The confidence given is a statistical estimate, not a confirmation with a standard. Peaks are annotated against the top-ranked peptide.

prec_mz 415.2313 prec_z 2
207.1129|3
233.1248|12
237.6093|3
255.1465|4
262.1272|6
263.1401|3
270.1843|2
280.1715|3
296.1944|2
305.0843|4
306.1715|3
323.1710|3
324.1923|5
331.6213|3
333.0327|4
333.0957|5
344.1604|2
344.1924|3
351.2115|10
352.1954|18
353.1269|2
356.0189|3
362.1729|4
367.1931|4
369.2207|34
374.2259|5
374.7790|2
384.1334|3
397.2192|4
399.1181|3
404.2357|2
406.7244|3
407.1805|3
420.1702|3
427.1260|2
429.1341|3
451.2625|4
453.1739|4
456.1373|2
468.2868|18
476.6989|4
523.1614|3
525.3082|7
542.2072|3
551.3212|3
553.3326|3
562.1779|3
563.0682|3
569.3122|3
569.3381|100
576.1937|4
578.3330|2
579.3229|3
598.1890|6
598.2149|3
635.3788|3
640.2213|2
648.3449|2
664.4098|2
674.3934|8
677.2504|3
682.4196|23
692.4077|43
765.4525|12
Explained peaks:
ion	m/z
y3 +PPR	369.2207
y4 +V	468.2868
y5 +T	569.3381
y6 +L	682.4196
b3 +M[+15.9949]LT	362.1729
y2-NH3	255.1465
y3-H2O	351.2115
y3-NH3	352.1954
y4-NH3	451.2625
y5-H2O	551.3212
y6-H2O	664.4098
b3-H2O	344.1604
prec-NH3 2+	406.7244
Candidate sequences: {"M[+15.9949]LTVPPR": "99%"}
Mods: oxidation on M1; Precursor error: -5.7 ppm; Bond coverage: 4 of 6; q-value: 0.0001; Order not fixed by the main ion series: P5-R7

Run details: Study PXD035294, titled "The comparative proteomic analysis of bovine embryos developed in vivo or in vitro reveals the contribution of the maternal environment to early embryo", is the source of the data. The specimen is from Bos taurus. The enzyme used for digestion was trypsin. Data were collected on timsTOF.